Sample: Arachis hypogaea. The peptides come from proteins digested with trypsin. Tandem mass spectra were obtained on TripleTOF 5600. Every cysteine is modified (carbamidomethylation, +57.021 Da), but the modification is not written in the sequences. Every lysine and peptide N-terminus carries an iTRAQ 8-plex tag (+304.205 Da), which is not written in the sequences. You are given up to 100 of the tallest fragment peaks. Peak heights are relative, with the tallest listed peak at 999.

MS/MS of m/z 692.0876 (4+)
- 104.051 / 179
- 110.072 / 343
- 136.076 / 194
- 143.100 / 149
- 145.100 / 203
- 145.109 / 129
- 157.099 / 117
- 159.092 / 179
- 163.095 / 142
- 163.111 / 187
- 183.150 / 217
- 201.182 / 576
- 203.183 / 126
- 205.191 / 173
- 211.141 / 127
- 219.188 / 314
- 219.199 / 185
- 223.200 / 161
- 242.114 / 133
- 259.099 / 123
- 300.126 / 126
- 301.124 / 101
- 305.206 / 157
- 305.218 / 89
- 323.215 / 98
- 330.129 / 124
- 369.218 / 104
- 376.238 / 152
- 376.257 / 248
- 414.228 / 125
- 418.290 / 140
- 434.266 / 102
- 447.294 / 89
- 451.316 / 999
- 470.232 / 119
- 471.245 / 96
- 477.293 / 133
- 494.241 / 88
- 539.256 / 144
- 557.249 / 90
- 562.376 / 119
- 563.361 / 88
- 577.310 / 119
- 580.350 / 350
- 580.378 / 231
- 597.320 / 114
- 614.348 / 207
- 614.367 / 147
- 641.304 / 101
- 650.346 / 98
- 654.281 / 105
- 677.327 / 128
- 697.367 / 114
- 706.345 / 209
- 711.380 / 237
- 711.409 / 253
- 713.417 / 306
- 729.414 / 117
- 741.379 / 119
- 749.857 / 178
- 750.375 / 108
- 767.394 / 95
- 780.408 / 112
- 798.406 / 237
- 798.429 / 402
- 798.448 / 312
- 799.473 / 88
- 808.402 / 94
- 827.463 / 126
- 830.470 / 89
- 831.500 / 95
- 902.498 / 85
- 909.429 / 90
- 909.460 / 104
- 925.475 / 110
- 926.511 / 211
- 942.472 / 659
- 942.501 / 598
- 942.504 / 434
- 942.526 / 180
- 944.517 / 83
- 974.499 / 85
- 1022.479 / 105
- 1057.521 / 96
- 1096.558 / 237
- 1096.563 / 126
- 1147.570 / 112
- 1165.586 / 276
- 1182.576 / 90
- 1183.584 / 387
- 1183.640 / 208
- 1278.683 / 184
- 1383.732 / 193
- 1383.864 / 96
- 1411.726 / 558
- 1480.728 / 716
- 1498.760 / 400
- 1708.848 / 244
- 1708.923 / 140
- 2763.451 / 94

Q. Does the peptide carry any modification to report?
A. Negative.

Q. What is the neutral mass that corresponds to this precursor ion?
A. Taking the proton mass 1.00728 off the m/z and then multiplying by 4 gives 2764.321 Da.

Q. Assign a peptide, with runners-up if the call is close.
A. ATHVNDPGSIDSPLMQSMEK (prob. 99%)

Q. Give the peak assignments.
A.
m/z 104.051: imm. M
m/z 110.072: imm. H
m/z 183.150: internal PL-28
m/z 211.141: internal PL
m/z 242.114: internal PGS
m/z 305.206: cleaved tag
m/z 376.257: b1
m/z 414.228: b5^2
m/z 451.316: y1
m/z 477.293: b2
m/z 557.249: internal PGSIDS
m/z 577.310: y7-17^2
m/z 580.350: y2
m/z 614.348: b3
m/z 697.367: b11-18^2
m/z 706.345: b11^2
m/z 711.409: y3
m/z 713.417: b4
m/z 741.379: b12-17^2
m/z 749.857: b12^2
m/z 780.408: y4-18
m/z 798.406: b13^2
m/z 798.429: y4
m/z 799.473: a5
m/z 827.463: b5
m/z 909.460: y5-17
m/z 925.475: b6-17
m/z 926.511: y5
m/z 942.501: b6
m/z 1022.479: b7-17
m/z 1057.521: y6
m/z 1096.563: b8
m/z 1165.586: b9-18
m/z 1183.584: b9
m/z 1278.683: b10-18
m/z 1411.726: b11
m/z 1480.728: b12-18
m/z 1498.760: b12
m/z 1708.848: b14

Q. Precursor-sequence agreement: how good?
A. The m/z should be 692.1069 in theory, so the error is -27.9 ppm.

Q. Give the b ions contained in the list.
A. b1, b2, b3, b4, b5, b6, b8, b9, b11, b12, b13 and b14.

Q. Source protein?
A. BolA-like protein (Ahy_A02g009283, A0A445EGT2), residues 73 to 92; the same sequence is also encoded elsewhere (other genes: 1).

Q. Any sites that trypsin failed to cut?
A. Missed sites: 0.